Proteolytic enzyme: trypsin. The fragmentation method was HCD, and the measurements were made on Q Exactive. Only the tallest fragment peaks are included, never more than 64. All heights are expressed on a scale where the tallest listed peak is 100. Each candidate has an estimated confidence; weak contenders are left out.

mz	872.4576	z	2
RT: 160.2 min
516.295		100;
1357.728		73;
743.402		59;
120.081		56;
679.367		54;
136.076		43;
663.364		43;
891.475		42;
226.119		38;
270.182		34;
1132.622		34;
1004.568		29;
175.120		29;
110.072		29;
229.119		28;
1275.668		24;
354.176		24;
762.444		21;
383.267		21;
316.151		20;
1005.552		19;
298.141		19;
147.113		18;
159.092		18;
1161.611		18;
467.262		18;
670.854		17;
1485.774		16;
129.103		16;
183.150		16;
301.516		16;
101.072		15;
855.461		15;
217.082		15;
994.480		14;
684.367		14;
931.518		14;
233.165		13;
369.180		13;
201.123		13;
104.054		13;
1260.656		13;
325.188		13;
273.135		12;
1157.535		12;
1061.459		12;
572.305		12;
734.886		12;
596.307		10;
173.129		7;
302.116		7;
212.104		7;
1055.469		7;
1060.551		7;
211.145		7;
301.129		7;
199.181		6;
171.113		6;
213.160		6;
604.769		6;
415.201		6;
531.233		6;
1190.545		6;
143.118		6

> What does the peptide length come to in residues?
Residue count: 15.

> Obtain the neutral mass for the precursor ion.
Evaluating 2 × (m/z − 1.00728) gives 1742.901 Da.

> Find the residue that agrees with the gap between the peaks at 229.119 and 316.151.
A residue mass of 87.032, that of serine (S), matches the observed gap of 87.032.

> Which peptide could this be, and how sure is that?
IN(+0.98)SAPQQIEVFPPFR 0.98

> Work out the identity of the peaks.
101.072 imm(Q), 120.081 imm(F), 175.120 y1, 201.123 a2, 226.119 int. PQ, 229.119 b2, 298.141 b3-H2O, 316.151 b3, 354.176 int. PQQ, 369.180 b4-H2O, 467.262 int. PQQI, 516.295 y4, 596.307 int. PQQIE, 663.364 y5, 670.854 y11-NH3²⁺, 679.367 y11²⁺, 891.475 y7, 1004.568 y8, 1132.622 y9, 1357.728 y11